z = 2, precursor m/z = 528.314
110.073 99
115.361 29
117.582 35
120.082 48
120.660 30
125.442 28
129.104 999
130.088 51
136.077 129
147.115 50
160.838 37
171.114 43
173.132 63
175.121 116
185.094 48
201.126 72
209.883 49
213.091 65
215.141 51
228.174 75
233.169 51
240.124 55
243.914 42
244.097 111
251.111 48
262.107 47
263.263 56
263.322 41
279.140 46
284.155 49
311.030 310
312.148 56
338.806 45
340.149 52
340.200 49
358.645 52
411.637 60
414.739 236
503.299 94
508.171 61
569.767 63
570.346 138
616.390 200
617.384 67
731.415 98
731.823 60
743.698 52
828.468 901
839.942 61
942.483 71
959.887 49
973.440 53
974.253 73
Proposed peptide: VKPDISQLR
Conf.: 98%
Other candidates: none in contention
Modified residues: none
Chemical formula: C46H82N14O14
Monoisotopic mass: 1054.6135 Da
Bonds covered: 5 of 8
Measured neutral mass: 1054.613 Da
Order taken from the database: V1-K2, S6-L8
Annotated peaks:
828.468	y7+
414.739	y7++
616.390	y5+
175.121	y1+
731.415	y6+
503.299	y4+
228.174	b2+

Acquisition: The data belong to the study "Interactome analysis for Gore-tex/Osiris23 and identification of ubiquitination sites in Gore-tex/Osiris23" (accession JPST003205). organism=Drosophila melanogaster. The study asks how the ER protein Gore-tex/Osiris23 (Gox) drives nanopore formation in Drosophila olfactory hair cuticle through ER-phagy and endocytosis. Affinity purification mass spectrometry of tagged Gox expressed in S2 cells was used to find interacting proteins, and a PTM analysis mapped Gox ubiquitination sites. Experimental condition: strain: Schneider 2 (S2) cells; material: cultured cells; medium: Sf-900II serum-free medium. Digestion enzyme: trypsin.